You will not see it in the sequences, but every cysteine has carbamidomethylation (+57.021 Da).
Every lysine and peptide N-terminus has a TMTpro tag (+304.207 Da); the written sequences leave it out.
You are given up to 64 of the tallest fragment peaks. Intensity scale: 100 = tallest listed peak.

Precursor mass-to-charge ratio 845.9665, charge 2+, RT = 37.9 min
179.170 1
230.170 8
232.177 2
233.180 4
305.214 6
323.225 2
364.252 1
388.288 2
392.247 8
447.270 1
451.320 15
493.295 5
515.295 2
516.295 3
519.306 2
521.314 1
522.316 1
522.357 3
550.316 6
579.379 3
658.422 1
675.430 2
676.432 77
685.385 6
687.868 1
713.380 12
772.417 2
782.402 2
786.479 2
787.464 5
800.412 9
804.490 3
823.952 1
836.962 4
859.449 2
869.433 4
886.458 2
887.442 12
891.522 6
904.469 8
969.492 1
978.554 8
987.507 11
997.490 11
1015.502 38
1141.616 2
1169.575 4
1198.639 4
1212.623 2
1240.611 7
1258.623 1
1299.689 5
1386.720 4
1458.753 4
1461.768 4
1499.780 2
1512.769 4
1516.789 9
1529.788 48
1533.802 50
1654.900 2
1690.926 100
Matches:
* STGYSSQPGAK | secure, 99%
Elemental formula: C61[13C]14H121N15[15N]4O24; Error: +0.1 ppm; Matched intensity: 69%; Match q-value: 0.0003; Organism: Rattus norvegicus; Observed mass: 1689.918 Da; Order not shown by the fragments: none
Fragment ions: 305.214: cleaved tag | 364.252: a1 | 392.247: b1 | 451.320: y1 | 493.295: b2 | 522.316: a3 | 522.357: y2 | 550.316: b3 | 579.379: y3 | 658.422: y4-H2O | 676.432: y4 | 685.385: a4 | 713.380: b4 | 772.417: a5 | 782.402: b5-H2O | 787.464: y5-NH3 | 800.412: b5 | 804.490: y5 | 836.962: prec-H2O++ | 859.449: a6 | 869.433: b6-H2O | 887.442: b6 | 891.522: y6 | 978.554: y7 | 987.507: a7 | 997.490: b7-H2O | 1015.502: b7 | 1141.616: y8 | 1169.575: b9 | 1198.639: y9 | 1212.623: a10 | 1240.611: b10 | 1299.689: y10 | 1690.926: prec

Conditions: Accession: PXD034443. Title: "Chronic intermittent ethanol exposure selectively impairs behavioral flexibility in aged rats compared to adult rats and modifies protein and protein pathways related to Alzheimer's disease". Species of origin: Rattus norvegicus. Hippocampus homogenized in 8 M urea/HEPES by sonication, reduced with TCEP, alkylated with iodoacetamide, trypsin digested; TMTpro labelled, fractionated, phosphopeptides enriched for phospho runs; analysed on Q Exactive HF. The sample: material: hippocampus; time: young adult (8 weeks old at start); tmt mix: ethanol gavage and water gavage rats; fraction: 4. Protease for the digest: trypsin. For these measurements the instrument was Q Exactive HF.